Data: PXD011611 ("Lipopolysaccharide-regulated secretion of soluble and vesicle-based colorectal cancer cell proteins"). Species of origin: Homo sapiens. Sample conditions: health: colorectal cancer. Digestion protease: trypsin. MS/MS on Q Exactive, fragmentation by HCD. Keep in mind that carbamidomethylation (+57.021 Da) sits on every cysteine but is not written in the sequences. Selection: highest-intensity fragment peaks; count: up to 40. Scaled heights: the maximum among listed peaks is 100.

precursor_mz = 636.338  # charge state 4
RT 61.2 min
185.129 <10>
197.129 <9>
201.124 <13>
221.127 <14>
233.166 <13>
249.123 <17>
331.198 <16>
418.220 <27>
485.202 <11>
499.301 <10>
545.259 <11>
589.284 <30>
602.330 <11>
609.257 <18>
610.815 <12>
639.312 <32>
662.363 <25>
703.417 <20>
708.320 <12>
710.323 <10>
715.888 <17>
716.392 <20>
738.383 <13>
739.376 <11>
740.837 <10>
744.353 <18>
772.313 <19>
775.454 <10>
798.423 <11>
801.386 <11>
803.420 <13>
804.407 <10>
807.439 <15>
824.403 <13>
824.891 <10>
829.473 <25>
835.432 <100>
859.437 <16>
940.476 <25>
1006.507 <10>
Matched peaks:
ion	m/z
b4	499.301
y5-CH4SO	545.259
y5	609.257
b5	662.363
y6-CH4SO	708.320
y6	772.313
b6	775.454
b14(2+)	829.473
Candidate: RIQTYLQSTKPIIDLYEEM[Oxidation]GK
Confidence: 0.90
Other contenders: nothing close
Monoisotopic mass: 2541.3149 Da
From protein: UMP-CMP kinase (CMPK1, P30085)
Position in protein: 151-171
Precursor neutral mass: 2541.323 Da
Looks chimeric with: LATQSNEITIPVTFESR (3+), giving b2 185.129, y5 639.312, y6 738.383, b7 744.353, y7 835.432